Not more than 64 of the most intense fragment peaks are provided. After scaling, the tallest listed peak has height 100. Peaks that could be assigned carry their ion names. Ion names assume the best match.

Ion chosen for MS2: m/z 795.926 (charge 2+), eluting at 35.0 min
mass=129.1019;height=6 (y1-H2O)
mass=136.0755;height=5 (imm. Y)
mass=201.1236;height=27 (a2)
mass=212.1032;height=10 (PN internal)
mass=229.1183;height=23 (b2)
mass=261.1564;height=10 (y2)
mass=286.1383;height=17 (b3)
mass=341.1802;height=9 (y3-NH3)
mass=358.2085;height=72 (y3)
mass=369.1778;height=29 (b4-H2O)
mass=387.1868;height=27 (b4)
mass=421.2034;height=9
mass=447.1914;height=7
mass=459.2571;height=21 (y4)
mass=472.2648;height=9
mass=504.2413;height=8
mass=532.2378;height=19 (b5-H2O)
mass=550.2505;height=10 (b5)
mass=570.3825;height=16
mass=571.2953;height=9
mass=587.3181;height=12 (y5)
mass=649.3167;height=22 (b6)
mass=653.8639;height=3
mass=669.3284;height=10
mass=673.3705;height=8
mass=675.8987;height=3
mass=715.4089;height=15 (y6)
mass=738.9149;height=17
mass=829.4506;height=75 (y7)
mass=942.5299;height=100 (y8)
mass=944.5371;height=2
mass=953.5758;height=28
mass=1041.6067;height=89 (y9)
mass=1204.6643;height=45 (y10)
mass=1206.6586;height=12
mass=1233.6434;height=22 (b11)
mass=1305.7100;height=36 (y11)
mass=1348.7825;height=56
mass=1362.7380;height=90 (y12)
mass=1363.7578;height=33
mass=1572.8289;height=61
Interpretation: DLGTYVINKQTPNK (prob. 99%)
Formula: C70H115N19O23 | Share of listed intensity explained: 73% | Bond coverage: 11 of 13 | From protein: Frataxin, mitochondrial (FXN, Q16595) | Neutral mass: 1589.837 Da | Stretches of unproven order: D1-L2, N13-K14

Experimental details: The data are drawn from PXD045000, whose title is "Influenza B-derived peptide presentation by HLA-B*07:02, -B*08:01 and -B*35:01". Species sampled: Homo sapiens. The sample: strain: C1R.B*07:02; material: B-lymphoblastoid cells; genotype: transfected with HLA-B*07:02; treatment: uninfected; extract: HLA class I peptides immunopurified with W6/32 antibody; fraction: pool 3. Digestion protocol: none (no protease). Spectra from Q Exactive.